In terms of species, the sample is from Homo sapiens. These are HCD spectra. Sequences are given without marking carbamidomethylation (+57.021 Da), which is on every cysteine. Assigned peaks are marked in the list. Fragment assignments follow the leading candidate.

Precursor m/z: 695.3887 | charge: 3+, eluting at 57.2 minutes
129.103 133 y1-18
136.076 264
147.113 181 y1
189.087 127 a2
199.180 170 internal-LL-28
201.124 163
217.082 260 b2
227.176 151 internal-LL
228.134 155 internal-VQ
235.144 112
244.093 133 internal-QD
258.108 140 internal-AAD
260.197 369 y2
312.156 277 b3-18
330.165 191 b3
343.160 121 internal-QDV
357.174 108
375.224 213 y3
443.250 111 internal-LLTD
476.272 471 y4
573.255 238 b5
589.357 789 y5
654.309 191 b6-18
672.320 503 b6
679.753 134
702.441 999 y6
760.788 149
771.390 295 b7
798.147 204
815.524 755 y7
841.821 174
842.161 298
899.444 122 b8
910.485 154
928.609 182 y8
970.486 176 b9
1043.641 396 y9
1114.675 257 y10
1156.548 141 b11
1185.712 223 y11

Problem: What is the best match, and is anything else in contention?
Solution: DTIQDVVQAADLLLLTDLK
Estimated probability: 99%